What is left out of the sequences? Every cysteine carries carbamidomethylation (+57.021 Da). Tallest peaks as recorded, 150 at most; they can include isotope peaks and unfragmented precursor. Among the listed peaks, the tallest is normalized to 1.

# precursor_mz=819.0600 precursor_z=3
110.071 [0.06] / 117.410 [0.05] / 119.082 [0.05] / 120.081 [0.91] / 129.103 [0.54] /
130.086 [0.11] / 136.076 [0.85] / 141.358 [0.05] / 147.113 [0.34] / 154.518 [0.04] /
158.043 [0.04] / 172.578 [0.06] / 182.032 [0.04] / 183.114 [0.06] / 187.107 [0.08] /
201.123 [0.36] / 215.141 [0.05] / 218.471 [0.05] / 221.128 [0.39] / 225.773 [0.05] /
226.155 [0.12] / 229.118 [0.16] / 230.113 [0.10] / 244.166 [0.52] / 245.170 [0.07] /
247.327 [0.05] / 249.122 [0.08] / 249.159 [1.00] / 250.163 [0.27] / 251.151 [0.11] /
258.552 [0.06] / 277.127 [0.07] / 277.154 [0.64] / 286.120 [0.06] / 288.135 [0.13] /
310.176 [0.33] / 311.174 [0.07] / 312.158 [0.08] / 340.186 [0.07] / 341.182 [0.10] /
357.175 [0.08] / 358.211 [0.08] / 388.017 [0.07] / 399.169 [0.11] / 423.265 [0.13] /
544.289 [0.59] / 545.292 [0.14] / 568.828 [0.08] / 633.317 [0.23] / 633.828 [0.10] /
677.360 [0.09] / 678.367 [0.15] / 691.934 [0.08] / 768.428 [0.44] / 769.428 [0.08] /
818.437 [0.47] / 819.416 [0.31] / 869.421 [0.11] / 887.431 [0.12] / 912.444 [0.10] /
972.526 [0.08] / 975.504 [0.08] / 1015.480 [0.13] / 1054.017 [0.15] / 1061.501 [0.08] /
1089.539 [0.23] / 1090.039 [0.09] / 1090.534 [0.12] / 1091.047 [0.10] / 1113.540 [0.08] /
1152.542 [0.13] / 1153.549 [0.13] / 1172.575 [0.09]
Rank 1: (+42.01)-TFPCDISVLDIHQDLDWNPK, 90%
Precursor mass error: +2.3 ppm | Bond coverage: 8 of 19 | Residues the ladder does not order: T1-D10, D14-D16
Labelled peaks: 110.071: imm. H | 120.081: imm. F | 129.103: y1-H2O | 130.086: y1-NH3 | 147.113: y1 | 226.155: y2-H2O | 244.166: y2 | 245.170: y2 isotope | 341.182: y3-NH3 | 357.175: QDL internal | 358.211: y3 | 544.289: y4 | 545.292: y4 isotope | 633.317: y10^2 | 869.421: y7-H2O | 887.431: y7 | 1015.480: y8 | 1152.542: y9 | 1153.549: y9 isotope

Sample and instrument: Organism(s): Homo sapiens. Acquired with HCD fragmentation.